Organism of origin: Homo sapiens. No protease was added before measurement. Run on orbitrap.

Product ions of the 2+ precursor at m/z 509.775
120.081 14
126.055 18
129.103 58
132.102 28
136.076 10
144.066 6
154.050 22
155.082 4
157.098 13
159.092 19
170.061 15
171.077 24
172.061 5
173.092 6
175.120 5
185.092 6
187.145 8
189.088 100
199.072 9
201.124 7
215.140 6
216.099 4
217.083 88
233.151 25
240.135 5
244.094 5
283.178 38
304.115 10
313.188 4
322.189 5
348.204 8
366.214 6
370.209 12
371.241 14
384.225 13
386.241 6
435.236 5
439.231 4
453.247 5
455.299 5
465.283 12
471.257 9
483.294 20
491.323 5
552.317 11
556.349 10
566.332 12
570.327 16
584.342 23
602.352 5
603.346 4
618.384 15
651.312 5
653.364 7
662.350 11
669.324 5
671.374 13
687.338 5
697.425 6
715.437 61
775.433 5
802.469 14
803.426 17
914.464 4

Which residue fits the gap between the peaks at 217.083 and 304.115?
Subtraction gives 87.032, which matches the residue mass of serine (S) (87.032).

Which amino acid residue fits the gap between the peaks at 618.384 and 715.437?
The distance between the peaks is 97.053, which fits the residue mass of proline (P), 97.053.

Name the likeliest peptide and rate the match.
SESPGKTVTI
Reliability: 0.99
Other contenders: none found

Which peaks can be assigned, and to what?
* 132.102 = y(1)
* 233.151 = y(2)
* 618.384 = y(6)
* 715.437 = y(7)
* 802.469 = y(8)
* 217.083 = b(2)
* 304.115 = b(3)
* 687.338 = b(7)
* 215.140 = y(2)-H2O
* 697.425 = y(7)-H2O
* 199.072 = b(2)-H2O
* 669.324 = b(7)-H2O
* 189.088 = a(2)
* 283.178 = int PGK
* 370.209 = int SPGK
* 384.225 = int PGKT
* 386.241 = int GKTV
* 483.294 = int PGKTV
* 584.342 = int PGKTVT

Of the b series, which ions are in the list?
b2, b3 and b7.

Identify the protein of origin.
Immunoglobulin lambda variable 6-57 (IGLV6-57, P01721), residues 30 to 39.

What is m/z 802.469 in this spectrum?
m/z 802.469 represents y(8), namely the last 8 residues (SPGKTVTI), charge 1+.

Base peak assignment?
At m/z 189.088: a(2), corresponding to the first 2 residues (SE), charge 1+, minus CO.